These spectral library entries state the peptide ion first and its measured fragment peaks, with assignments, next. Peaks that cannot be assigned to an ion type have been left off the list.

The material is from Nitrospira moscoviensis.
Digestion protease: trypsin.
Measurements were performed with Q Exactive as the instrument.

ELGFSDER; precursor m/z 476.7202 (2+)
84.044 / 20 = imm(E-H2O)
86.097 / 74 = imm(L/I)
102.055 / 21 = a1
120.080 / 100 = imm(F)
175.118 / 27 = y1
215.137 / 51 = a2
225.122 / 28 = b2-H2O
304.159 / 80 = y2
419.186 / 8 = y3
506.218 / 38 = y4
653.281 / 6 = y5
710.307 / 44 = y6
Assignment confidence: near certain

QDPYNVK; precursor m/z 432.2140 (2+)
70.065 / 100 = imm(P)
72.081 / 33 = imm(V)
84.044 / 36 = imm(Q-NH3)
84.081 / 27 = imm(K-NH3)
87.055 / 9 = imm(N)
101.071 / 21 = a1
129.101 / 42 = y1-H2O
130.085 / 34 = y1-NH3
147.112 / 55 = y1
216.096 / 15 = a2
226.081 / 28 = b2-H2O
227.064 / 22 = b2-NH3
233.126 / 16 = internal-PY-CO
244.091 / 11 = b2
246.180 / 19 = y2
261.122 / 17 = internal-PY
278.111 / 13 = internal-YN
310.671 / 70 = y5(2+)
324.117 / 11 = b3-NH3
343.196 / 9 = y3-NH3
360.222 / 21 = y3
375.164 / 45 = internal-PYN
423.208 / 18 = parent-H2O(2+)
474.232 / 12 = internal-PYNV
486.195 / 7 = b4-H2O
523.283 / 31 = y4
600.238 / 16 = b5-H2O
620.335 / 40 = y5
Assignment confidence: near certain